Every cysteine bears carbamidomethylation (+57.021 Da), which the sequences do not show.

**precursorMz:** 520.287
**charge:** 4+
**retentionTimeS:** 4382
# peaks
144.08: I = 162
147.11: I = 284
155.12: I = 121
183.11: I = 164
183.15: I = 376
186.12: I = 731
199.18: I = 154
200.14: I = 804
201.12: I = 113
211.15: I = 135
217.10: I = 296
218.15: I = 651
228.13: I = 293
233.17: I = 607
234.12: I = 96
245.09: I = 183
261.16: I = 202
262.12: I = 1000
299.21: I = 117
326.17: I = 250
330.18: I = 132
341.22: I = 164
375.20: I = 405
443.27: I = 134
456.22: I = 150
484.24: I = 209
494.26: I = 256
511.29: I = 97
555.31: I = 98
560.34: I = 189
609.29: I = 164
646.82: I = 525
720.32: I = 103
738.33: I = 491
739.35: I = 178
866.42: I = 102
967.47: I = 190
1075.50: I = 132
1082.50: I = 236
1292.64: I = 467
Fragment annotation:
y1 +K	147.11
y2 +A	218.15
y4 +FE	494.26
y5 +D	609.29
y6 +E	738.33
y7 +K	866.42
y8 +T	967.47
y8^2	484.24
y9 +D	1082.50
y11 +PI	1292.64
y11^2	646.82
b2 +IF	261.16
b3 +N	375.20
y2-H2O	200.14
y2-NH3	201.12
y6-H2O	720.32
a2	233.17
PI-CO internal	183.15
GK internal	186.12
PI internal	211.15
NL internal	228.13
FN-CO internal	234.12
FN internal	262.12
LGK internal	299.21
PID internal	326.17
NLL internal	341.22
PIDTK internal	555.31
Peptide matches:
#1 IFNLLGKPIDTKEDFEAK - 99%
Mods: none; Calculated mass: 2077.1096 Da; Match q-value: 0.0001; Residues whose order the peaks leave open: I1-F2, L4-K7, P8-I9, F15-E16

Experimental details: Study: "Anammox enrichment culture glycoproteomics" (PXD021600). The study's record names Candidatus Kuenenia stuttgartensis and Candidatus Brocadia sapporoensis. Sample details: material: enrichment culture biomass. The digest was prepared with trypsin. Acquisition: HCD on Q Exactive.